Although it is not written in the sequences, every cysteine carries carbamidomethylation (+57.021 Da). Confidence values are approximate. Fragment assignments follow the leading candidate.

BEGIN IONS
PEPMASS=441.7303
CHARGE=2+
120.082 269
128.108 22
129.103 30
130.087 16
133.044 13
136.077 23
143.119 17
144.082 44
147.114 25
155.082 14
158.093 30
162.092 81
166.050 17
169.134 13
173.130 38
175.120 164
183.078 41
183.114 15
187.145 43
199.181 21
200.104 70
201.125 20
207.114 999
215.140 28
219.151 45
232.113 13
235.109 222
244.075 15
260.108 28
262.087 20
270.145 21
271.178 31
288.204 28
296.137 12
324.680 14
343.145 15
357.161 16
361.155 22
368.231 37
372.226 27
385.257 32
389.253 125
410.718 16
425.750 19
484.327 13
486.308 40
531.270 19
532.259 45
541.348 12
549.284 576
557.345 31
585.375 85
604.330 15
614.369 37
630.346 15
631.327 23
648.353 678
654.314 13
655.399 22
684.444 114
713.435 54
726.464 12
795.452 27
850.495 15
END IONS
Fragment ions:
175.120	y1
288.204	y2
389.253	y3
549.284	y4
648.353	y5
324.680	y5^2
235.109	b2
158.093	y1-NH3
271.178	y2-NH3
372.226	y3-NH3
531.270	y4-H2O
532.259	y4-NH3
630.346	y5-H2O
631.327	y5-NH3
207.114	a2
187.145	int TL-CO
215.140	int TL
232.113	int VC-CO
244.075	int CT-H2O
260.108	int VC
262.087	int CT
343.145	int VCT-H2O
361.155	int VCT
120.082	F immonium
133.044	C(cam) immonium
Interpretation: SFVCTLR 0.99
Formula: C38H63N11O11S
Theoretical neutral mass: 881.4429 Da
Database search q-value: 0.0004
Measured neutral mass: 881.446 Da
Order not shown by the fragments: S1-F2

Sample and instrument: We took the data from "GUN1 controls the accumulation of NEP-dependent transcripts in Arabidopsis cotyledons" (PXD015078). Species: Arabidopsis thaliana. Conditions of this sample: strain: Col-0; genotype: wild type; material: seedlings (cotyledons); treatment: lincomycin; time: 6 days after sowing; extract: soluble protein fraction. The protein sample was treated with trypsin for digestion. Data acquired on Q Exactive.